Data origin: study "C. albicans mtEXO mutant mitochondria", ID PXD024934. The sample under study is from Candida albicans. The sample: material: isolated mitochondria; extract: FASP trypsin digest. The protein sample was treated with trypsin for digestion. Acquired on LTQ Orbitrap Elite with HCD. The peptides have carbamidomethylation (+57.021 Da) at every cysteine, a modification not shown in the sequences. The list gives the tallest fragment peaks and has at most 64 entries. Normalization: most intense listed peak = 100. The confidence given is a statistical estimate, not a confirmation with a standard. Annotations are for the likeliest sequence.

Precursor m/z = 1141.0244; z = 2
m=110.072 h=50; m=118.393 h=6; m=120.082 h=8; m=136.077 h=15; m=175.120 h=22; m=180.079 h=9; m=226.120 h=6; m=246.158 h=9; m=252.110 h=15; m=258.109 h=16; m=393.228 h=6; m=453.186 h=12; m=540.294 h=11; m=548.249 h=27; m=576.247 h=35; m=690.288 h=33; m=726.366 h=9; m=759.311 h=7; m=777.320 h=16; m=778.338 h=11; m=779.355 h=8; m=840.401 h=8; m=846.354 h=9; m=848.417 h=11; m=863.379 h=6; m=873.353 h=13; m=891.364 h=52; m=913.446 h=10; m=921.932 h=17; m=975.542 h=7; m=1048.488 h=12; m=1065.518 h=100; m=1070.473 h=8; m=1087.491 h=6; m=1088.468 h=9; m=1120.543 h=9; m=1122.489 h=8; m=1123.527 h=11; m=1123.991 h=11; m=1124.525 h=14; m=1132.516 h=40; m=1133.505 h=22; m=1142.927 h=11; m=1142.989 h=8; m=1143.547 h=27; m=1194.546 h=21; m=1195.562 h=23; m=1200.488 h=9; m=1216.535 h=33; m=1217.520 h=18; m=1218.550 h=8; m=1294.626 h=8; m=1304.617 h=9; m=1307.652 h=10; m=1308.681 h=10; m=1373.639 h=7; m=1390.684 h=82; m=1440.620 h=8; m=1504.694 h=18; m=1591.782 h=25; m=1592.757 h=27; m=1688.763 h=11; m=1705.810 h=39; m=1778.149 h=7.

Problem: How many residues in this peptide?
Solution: Residue count: 20.

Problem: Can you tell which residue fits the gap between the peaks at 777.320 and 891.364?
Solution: Gap: 114.044 | Match: asparagine (N) | Residue mass: 114.043

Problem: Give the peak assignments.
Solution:
| m/z | ion |
|---|---|
| 110.072 | Imm-H |
| 120.082 | Imm-F |
| 136.077 | Imm-Y |
| 175.120 | y1 |
| 226.120 | internal-PQ |
| 246.158 | y2 |
| 252.110 | internal-HN |
| 258.109 | b3-H2O |
| 393.228 | y3 |
| 453.186 | internal-HNSN |
| 540.294 | y4 |
| 548.249 | a5 |
| 576.247 | b5 |
| 690.288 | b6 |
| 726.366 | y6 |
| 759.311 | b7-H2O |
| 777.320 | b7 |
| 778.338 | b14 2+ |
| 840.401 | y7 |
| 873.353 | b8-H2O |
| 891.364 | b8 |
| 921.932 | y16 2+ |
| 1048.488 | y9-NH3 |
| 1065.518 | y9 |
| 1070.473 | b10-NH3 |
| 1087.491 | b10 |
| 1132.516 | prec-NH3 2+ |
| 1194.546 | y10 |
| 1216.535 | b11 |
| 1373.639 | y12-NH3 |
| 1390.684 | y12 |
| 1504.694 | y13 |
| 1591.782 | y14 |
| 1688.763 | y15-NH3 |
| 1705.810 | y15 |

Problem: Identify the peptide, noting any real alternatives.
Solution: SSTYHNSNPVEPQNGEFFAR
Assignment confidence: high, 99%

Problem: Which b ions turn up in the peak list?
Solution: b5, b6, b7, b8, b10, b11 and b14.

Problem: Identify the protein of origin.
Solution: Mitochondrial 37S ribosomal protein YMR31 (CAALFM_C502190CA, A0A1D8PND4), residues 49 to 68.

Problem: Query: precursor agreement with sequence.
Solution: The computed m/z is 1141.0171; the error is therefore +6.4 ppm.